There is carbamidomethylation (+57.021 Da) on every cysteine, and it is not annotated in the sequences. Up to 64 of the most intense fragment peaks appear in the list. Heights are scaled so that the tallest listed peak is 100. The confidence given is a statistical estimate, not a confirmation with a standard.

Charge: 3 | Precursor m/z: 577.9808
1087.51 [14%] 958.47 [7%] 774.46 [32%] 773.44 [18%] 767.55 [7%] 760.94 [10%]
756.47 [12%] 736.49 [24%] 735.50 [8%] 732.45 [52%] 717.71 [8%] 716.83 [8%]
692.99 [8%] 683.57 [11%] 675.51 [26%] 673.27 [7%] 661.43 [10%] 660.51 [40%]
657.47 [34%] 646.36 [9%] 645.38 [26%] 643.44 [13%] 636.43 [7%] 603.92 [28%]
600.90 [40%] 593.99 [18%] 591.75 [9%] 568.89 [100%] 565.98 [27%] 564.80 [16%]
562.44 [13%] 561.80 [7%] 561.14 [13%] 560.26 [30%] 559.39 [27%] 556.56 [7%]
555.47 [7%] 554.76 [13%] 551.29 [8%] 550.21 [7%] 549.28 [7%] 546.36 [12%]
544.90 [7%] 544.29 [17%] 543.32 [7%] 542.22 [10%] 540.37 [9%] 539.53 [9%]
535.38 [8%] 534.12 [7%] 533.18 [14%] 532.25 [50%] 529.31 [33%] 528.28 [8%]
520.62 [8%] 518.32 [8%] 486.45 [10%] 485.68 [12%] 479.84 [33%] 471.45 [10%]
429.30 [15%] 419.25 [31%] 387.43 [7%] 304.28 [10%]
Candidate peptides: {"IFSVVEVGQQLIDER": 0.99}
Calculated monoisotopic mass: 1730.9203 Da; Precursor error: +0.2 ppm; Explained intensity: 49%; Cleavages seen: 11 of 14; From protein: Spectrin beta chain (CGI_10013845, K1QFR9); Observed mass: 1730.921 Da
Peak annotations:
304.28: y2
387.43: y6++
419.25: y3
429.30: b4-H2O
471.45: b9-H2O++ or y8-NH3++
479.84: y8++
518.32: a5
528.28: b5-H2O
529.31: y9++
532.25: y4
533.18: y4 13C
535.38: b10-H2O++
544.29: b10++
546.36: b5
593.99: y10++
600.90: b11++
643.44: y11++
645.38: y5
646.36: y5 13C
657.47: b12++
675.51: b6
692.99: y12++
736.49: y13++
756.47: b7-H2O or y6-NH3
773.44: y6
774.46: b7
958.47: y8
1087.51: b10

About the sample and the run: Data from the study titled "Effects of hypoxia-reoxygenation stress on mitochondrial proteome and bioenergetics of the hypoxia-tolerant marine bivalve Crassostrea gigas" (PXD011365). This one is from Magallana gigas. Conditions of this sample: material: gill mitochondria; extract: phosphoprotein-enriched mitochondrial proteins. The digestion used trypsin. Fragments were measured at unit resolution, so match them within 0.5 m/z.